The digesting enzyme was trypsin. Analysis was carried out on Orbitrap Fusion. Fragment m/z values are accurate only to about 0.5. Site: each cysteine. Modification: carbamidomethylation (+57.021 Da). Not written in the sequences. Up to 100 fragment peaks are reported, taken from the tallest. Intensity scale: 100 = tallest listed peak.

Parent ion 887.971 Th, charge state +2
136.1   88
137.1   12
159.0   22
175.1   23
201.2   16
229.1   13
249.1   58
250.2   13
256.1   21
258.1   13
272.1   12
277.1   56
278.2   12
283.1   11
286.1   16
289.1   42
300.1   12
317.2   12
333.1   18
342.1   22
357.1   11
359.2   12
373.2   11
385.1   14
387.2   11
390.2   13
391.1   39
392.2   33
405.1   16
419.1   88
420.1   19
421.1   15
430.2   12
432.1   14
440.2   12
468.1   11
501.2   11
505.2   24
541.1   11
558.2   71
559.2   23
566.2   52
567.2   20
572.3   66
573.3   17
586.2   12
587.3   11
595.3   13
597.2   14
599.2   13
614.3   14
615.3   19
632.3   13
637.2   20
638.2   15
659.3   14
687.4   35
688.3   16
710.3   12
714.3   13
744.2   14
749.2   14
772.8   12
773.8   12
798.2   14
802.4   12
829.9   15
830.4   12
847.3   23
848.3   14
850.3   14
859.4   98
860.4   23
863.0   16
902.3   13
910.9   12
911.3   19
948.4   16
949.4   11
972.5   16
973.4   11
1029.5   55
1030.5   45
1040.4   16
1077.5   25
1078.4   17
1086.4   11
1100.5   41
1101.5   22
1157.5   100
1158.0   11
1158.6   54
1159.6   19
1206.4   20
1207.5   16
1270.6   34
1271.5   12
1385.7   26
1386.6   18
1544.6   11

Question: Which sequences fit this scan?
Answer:
1. YILDLGAGIGDDAAAIAR (99%)

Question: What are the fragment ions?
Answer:
  175.1 y1+
  359.2 y3+
  430.2 y4+
  501.2 y5+
  572.3 y6+
  687.4 y7+
  802.4 y8+
  859.4 y9+
  972.5 y10+
  1029.5 y11+
  1100.5 y12+
  1157.5 y13+
  1270.6 y14+
  1385.7 y15+
  277.1 b2+
  390.2 b3+
  505.2 b4+
  229.1 y2-NH3+
  342.1 y3-NH3+
  249.1 a2+
  573.3 y6+ isotope
  688.3 y7+ isotope
  860.4 y9+ isotope
  1030.5 y11+ isotope
  1101.5 y12+ isotope
  1271.5 y14+ isotope
  1386.6 y15+ isotope